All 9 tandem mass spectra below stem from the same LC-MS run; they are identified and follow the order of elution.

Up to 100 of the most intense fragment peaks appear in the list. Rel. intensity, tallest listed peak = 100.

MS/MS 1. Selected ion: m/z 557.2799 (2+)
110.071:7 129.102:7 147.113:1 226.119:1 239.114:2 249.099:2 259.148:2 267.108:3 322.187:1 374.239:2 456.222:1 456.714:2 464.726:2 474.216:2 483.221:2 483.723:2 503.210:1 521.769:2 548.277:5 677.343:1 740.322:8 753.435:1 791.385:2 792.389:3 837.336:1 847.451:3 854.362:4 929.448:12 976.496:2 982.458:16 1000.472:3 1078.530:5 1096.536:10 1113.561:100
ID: HEKTEDNKL
P(correct): 0.99
Also possible: none close
Modified residues: none | Precursor error: -0.9 ppm | From protein: Zinc finger CCCH domain-containing protein 13 (ZC3H13, Q5T200) | Protein's organism: Homo sapiens
Labelled peaks: 982.458 b8, 740.322 b6, 110.071 immonium H, 548.277 precursor-H2O^2, 854.362 b7, 267.108 b2, 847.451 y7, 976.496 y8, 374.239 y3, 474.216 int(KTED), 483.221 b8-NH3^2, 249.099 b2-H2O, 239.114 a2, 837.336 b7-NH3

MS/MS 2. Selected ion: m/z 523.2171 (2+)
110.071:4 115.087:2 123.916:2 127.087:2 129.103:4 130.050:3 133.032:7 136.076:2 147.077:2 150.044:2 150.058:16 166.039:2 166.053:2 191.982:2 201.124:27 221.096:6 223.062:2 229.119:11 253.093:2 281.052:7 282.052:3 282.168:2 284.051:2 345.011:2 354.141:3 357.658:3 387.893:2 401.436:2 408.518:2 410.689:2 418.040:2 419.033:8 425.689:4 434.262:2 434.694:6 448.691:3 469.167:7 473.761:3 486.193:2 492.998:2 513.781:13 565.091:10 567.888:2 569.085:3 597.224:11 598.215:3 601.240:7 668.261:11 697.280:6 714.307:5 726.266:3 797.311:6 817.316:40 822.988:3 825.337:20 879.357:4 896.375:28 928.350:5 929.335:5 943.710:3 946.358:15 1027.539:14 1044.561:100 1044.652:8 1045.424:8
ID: VESEHDQAM
P(correct): 0.99
Also possible: none close
Modified residues: none | Precursor error: +1.4 ppm | From protein: Cell division cycle protein 16 homolog (CDC16, Q13042) | Protein's organism: Homo sapiens
Labelled peaks: 817.316 y7, 896.375 b8, 201.124 a2, 825.337 b7, 150.058 y1, 946.358 y8, 229.119 b2, 1045.424 precursor, 601.240 y5, 469.167 int(SEHD), 697.280 b6, 221.096 y2, 929.335 y8-NH3, 928.350 y8-H2O, 879.357 b8-NH3, 110.071 immonium H, 354.141 int(SEH), 448.691 b8^2

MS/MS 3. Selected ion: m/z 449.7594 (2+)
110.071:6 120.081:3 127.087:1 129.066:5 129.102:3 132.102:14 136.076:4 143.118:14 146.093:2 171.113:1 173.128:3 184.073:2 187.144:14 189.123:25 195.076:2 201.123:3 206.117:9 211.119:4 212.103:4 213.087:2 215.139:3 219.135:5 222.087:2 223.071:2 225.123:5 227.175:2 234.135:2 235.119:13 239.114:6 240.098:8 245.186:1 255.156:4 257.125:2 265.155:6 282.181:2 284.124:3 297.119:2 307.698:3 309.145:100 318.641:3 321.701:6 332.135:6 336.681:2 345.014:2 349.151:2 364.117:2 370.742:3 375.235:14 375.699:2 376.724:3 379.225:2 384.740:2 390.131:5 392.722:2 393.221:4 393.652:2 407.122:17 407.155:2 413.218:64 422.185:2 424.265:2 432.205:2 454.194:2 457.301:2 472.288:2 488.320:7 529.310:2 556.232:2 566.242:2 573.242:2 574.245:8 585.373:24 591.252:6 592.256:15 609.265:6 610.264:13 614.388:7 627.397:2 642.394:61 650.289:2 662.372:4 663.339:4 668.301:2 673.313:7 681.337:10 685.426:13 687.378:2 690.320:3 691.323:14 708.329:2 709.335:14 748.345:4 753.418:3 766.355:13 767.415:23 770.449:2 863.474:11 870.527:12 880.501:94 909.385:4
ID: QQGPLRSI
P(correct): 0.99
Also possible: none close
Modified residues: none | Precursor error: +1.1 ppm | From protein: Protein AF-9 (MLLT3, P42568) | Protein's organism: Homo sapiens
Labelled peaks: 642.394 y6, 585.373 y5, 767.415 b7, 375.235 y3, 132.102 y1, 240.098 b2-NH3, 488.320 y4, 239.114 b2-H2O, 321.701 y6^2, 219.135 y2, 662.372 b6-H2O, 376.724 y7-H2O^2, 201.123 y2-H2O, 375.699 b7-NH3^2, 424.265 int(GPLR), 257.125 b2, 297.119 b3-NH3, 770.449 y7

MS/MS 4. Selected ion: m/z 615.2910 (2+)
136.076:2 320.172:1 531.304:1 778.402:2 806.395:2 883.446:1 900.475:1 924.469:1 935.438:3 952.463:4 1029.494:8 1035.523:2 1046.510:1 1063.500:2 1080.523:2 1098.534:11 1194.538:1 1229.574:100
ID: AERRFYEQM
P(correct): 0.90
Also possible: none close
Modified residues: none | Precursor error: +1.3 ppm
Labelled peaks: 1229.574 precursor, 1029.494 y7, 952.463 b7, 935.438 b7-NH3, 1080.523 b8, 1063.500 b8-NH3, 136.076 immonium Y, 806.395 b6-NH3, 924.469 a7

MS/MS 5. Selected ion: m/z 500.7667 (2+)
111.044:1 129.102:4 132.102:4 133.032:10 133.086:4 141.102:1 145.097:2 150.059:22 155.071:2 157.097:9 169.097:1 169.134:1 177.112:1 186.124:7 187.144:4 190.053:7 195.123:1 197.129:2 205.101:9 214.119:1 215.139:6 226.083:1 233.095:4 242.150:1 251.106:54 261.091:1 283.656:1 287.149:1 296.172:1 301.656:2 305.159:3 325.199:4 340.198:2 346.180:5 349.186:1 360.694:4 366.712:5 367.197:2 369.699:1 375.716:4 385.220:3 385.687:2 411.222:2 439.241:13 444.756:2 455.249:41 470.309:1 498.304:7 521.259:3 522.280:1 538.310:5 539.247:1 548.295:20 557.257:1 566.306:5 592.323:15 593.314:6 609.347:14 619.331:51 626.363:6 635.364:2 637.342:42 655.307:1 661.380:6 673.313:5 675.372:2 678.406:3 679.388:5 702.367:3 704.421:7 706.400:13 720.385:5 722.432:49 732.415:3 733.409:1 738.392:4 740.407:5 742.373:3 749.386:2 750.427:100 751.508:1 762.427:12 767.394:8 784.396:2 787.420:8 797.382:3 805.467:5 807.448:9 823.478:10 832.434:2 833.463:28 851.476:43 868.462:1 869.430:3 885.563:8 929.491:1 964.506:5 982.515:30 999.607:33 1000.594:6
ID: APRNPTLTM
P(correct): 0.99
Also possible: none close
Modified residues: none | Precursor error: +1.7 ppm | From protein: Tensin-4 (TNS4, Q8IZW8) | Protein's organism: Homo sapiens
Labelled peaks: 750.427 b7, 251.106 y2, 619.331 b6-H2O, 722.432 a7, 851.476 b8, 637.342 b6, 833.463 b8-H2O, 150.059 y1, 609.347 a6, 439.241 b4, 823.478 a8, 215.139 int(TL), 566.306 int(PRNPT), 679.388 int(PRNPTL), 366.712 b7-H2O^2, 346.180 y3-H2O, 187.144 int(TL-CO), 233.095 y2-H2O, 375.716 b7^2, 325.199 b3, 732.415 b7-H2O, 832.434 y7, 197.129 int(TL-H2O), 141.102 a2, 929.491 y8, 169.097 b2

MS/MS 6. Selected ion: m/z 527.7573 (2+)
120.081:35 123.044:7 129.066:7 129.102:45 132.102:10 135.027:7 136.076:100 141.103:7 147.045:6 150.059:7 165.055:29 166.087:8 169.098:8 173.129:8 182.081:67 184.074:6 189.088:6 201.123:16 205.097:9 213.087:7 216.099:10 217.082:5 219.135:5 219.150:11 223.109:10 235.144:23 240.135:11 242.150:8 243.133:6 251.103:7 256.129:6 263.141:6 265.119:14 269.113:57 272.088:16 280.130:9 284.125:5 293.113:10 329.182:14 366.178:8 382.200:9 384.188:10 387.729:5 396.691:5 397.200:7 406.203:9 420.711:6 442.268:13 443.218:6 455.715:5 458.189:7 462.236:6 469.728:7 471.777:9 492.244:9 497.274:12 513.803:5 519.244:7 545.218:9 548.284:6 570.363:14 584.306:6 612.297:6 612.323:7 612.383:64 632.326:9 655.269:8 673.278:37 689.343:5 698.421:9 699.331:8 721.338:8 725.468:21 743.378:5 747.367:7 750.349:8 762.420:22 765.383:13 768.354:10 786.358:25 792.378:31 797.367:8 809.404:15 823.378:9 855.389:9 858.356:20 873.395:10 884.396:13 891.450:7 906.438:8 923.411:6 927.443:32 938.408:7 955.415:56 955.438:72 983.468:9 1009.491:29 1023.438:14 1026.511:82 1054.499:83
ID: VSFQMQAML
P(correct): 0.90
Also possible: none close
Modified residues: none | Precursor error: +1.3 ppm | From protein: Protein FAM151A (FAM151A, Q8WW52) | Protein's organism: Homo sapiens
Labelled peaks: 955.438 y8, 120.081 immonium F, 792.378 b7, 132.102 y1, 169.098 b2-H2O, 721.338 b6, 519.244 precursor-NH3^2, 938.408 y8-NH3, 923.411 b8, 462.236 b4, 263.141 y2

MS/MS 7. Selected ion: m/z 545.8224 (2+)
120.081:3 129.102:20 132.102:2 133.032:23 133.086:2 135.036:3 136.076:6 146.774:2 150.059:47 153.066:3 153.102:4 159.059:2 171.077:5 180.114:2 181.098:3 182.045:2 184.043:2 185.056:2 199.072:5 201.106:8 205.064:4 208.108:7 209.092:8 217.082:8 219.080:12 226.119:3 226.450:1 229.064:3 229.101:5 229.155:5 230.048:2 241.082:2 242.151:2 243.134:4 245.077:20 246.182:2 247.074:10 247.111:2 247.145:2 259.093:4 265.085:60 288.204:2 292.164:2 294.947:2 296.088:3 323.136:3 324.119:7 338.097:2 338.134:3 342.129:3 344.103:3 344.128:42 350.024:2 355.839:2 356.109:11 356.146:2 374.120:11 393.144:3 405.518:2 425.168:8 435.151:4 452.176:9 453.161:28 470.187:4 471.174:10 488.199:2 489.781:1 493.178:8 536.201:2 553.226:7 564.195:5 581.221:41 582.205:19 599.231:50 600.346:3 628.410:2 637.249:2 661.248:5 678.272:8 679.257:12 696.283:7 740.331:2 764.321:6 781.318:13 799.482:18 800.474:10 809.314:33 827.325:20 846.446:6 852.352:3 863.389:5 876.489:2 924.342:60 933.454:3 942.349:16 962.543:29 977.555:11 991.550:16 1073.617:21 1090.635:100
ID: KYGNQLVRL
P(correct): 0.90
Also possible: none close
Modified residues: none | Precursor error: +0.7 ppm | From protein: DNA replication licensing factor MCM7 (MCM7, P33993) | Protein's organism: Homo sapiens
Labelled peaks: 1090.635 precursor, 962.543 y8, 799.482 y7, 136.076 immonium Y, 292.164 b2, 628.410 y5, 132.102 y1, 288.204 y2
Probable co-eluting peptide: QPDEEPMDM/2 at m/z 546.21, with 150.059 y1, 226.119 b2, 265.085 y2, 470.187 b4, 493.178 y4, 599.231 b5, 696.283 b6, 827.325 b7, 942.349 b8

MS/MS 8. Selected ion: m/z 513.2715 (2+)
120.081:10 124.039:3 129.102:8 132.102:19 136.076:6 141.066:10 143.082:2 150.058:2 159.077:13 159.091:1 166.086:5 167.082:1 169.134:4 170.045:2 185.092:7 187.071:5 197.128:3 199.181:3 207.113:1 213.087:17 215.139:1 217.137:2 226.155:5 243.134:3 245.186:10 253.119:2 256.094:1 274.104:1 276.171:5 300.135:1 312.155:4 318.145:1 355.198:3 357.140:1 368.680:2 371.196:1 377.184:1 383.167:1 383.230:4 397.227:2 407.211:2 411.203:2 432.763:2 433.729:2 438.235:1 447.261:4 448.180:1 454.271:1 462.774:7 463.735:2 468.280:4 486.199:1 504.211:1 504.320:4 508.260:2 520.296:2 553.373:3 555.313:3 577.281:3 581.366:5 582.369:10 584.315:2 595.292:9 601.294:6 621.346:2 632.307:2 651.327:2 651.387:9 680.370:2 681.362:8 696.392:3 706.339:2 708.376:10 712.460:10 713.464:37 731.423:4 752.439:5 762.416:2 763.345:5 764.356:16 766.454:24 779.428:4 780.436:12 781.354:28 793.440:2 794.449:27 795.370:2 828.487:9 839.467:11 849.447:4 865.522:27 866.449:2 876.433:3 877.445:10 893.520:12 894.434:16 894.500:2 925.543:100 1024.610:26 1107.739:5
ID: GESTFKMIL
P(correct): 0.99
Also possible: none close
Modified residues: none | Precursor error: +2.1 ppm | From protein: Programmed cell death protein 4 (PDCD4, Q53EL6) | Protein's organism: Homo sapiens
Labelled peaks: 781.354 b7, 132.102 y1, 894.434 b8, 159.077 a2, 839.467 y7, 120.081 immonium F, 245.186 y2, 651.387 y5, 752.439 y6, 763.345 b7-H2O, 187.071 b2, 504.320 y4, 876.433 b8-H2O, 632.307 b6-H2O, 407.211 int(FKM), 520.296 int(FKMI), 866.449 a8, 508.260 int(TFKM), 274.104 b3, 357.140 b4-H2O, 504.211 b5-H2O, 256.094 b3-H2O

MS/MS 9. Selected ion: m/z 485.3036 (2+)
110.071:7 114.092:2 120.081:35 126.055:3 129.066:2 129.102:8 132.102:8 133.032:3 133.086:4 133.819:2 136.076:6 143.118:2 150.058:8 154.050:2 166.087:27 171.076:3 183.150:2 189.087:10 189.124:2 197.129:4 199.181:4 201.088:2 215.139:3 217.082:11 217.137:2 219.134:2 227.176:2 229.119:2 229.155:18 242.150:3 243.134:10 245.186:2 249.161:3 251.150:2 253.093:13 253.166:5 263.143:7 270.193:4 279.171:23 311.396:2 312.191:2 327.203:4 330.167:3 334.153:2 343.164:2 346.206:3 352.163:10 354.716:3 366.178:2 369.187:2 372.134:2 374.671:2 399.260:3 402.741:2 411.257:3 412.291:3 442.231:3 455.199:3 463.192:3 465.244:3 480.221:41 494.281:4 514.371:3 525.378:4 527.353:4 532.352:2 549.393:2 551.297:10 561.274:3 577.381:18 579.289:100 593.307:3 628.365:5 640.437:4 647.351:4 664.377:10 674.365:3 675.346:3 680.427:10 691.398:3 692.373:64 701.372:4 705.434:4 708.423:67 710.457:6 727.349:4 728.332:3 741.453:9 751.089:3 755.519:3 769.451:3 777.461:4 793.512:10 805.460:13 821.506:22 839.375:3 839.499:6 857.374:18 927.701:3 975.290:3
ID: SELLKGIPL
P(correct): 0.90
Also possible: none close
Modified residues: none | Precursor error: +2.1 ppm | From protein: Eukaryotic translation initiation factor 3 subunit G (EIF3G, O75821) | Protein's organism: Homo sapiens
Labelled peaks: 229.155 y2, 217.082 b2, 189.087 a2, 741.453 b7, 132.102 y1, 628.365 b6, 527.353 y5, 640.437 y6, 399.260 y4, 330.167 b3, 114.092 y1-H2O

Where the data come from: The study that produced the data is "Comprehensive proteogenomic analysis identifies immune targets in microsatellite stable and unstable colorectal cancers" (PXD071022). This sample is of Homo sapiens origin. Sample details: material: primary tumor tissue (large intestine); clinical group: colorectal adenocarcinoma; extract: HLA class I peptides (W6/32 immunoprecipitation). Take into account that no protease digestion was applied to these peptides. Which instrument? Orbitrap Ascend.